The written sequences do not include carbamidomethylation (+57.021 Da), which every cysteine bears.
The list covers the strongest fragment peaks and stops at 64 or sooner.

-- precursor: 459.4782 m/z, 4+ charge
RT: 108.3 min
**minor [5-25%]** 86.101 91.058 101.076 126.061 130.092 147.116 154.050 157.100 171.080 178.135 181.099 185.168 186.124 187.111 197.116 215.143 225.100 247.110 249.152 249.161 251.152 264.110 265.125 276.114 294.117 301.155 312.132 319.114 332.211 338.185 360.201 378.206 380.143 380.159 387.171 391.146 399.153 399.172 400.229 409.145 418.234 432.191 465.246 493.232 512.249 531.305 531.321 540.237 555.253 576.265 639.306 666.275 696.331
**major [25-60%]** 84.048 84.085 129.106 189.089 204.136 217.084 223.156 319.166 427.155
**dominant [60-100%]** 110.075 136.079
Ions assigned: immonium H at 110.075, immonium Y at 136.079, y1 at 147.116, y2-H2O at 186.124, y2-NH3 at 187.111, a2 at 189.089, y2 at 204.136, b2 at 217.084, y3-H2O at 301.155, internal-SSH at 312.132, y3 at 319.166, internal-SHI at 338.185, y7 2+ at 378.206, b3 at 380.143, y4-H2O at 400.229, y4 at 418.234, internal-HIVD at 465.246, b4 at 493.232, y5 at 531.321, b5-H2O at 576.265
Peptide call: SEYITQGVDSSHIVDGK
Chance of being right: 0.99
Mods: none
Chemical formula: C78H123N21O30
Share of listed intensity explained: 46%
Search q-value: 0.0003
Residues the ladder does not order: S1-E2, T5-S10, S11-H12

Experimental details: Sample conditions: organism: Helicobacter pylori. The enzyme used for digestion was trypsin.